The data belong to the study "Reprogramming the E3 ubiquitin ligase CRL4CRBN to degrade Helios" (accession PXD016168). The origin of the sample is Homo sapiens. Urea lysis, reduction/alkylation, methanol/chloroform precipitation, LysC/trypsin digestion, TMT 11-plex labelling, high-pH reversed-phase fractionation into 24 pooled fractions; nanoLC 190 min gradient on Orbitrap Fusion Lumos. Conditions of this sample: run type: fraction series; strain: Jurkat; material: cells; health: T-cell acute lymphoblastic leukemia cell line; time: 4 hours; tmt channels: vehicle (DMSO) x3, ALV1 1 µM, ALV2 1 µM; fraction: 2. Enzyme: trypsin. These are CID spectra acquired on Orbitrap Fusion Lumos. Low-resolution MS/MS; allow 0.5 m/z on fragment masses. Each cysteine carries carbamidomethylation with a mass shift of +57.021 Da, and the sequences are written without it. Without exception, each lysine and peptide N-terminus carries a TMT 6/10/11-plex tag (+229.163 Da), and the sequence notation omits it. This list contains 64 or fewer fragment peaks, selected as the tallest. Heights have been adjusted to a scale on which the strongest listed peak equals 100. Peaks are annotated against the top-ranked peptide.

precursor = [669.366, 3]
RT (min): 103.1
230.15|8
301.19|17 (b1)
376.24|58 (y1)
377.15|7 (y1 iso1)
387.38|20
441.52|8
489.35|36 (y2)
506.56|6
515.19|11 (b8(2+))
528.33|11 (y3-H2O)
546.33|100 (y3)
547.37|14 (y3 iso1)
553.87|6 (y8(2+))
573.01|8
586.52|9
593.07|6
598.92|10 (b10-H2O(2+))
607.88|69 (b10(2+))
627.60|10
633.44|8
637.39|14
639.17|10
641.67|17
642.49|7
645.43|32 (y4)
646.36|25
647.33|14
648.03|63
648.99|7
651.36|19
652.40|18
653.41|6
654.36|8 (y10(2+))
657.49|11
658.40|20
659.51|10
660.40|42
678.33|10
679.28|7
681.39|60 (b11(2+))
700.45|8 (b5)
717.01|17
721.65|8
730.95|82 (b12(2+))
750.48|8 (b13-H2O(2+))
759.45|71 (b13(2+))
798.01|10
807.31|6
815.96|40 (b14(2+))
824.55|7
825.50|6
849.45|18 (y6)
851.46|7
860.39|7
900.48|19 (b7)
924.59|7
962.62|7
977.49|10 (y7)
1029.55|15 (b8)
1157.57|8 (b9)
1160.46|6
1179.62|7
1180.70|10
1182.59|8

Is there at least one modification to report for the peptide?
Yes. To report: oxidation on M11.

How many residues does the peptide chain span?
15 residues in total.

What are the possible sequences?
APGMNSLEQGM[Oxidation]VGLK (secure, 99%)

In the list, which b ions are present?
b1, b5, b7, b8, b9, b10, b11, b12, b13 and b14.

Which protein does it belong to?
YTH domain-containing family protein 1 (YTHDF1, Q9BYJ9), residues 177 to 191.

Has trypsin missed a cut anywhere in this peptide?
Zero.